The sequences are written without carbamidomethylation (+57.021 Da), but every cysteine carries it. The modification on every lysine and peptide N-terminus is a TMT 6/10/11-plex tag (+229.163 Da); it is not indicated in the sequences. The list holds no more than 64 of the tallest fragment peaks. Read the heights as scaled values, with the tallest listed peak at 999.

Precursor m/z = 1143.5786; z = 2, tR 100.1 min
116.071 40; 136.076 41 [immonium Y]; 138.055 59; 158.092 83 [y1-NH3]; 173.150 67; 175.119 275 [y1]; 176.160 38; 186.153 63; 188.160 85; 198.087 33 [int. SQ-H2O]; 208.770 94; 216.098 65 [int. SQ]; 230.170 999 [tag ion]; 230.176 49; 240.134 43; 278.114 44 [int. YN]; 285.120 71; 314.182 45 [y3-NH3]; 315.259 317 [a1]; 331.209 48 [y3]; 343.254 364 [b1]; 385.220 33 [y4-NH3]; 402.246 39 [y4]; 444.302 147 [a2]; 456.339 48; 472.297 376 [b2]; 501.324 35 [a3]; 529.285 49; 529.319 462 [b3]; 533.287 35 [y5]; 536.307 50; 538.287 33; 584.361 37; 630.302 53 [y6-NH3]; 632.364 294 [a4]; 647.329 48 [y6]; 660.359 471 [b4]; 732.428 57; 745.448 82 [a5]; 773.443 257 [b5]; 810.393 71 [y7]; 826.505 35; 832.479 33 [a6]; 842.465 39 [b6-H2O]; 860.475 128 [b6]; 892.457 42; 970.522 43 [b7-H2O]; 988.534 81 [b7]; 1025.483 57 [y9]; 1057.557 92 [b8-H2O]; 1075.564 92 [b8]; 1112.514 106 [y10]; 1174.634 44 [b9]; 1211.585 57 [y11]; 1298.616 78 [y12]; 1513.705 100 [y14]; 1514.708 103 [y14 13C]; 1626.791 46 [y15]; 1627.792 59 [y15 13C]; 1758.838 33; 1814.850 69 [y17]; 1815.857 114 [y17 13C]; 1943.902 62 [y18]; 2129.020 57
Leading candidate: LEGMLSQSVSSQYNMAGVR, 99%
Chemical formula: C93[13C]4H161N26[15N]O32S2
Calculated monoisotopic mass: 2285.1347 Da
Error: +3.5 ppm
Cleavages seen: 16 of 18
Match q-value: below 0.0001
Protein: Methylosome subunit pICln (CLNS1A, P54105)
Precursor neutral mass: 2285.143 Da
Stretches of unproven order: S11-Q12, G17-V18

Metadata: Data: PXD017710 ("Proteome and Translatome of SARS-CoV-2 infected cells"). Source organism: Homo sapiens. The sample: run type: fraction series; material: cells; fraction: 6. Proteins were proteolysed with trypsin. Tandem mass spectra were obtained on Q Exactive HF by means of HCD fragmentation.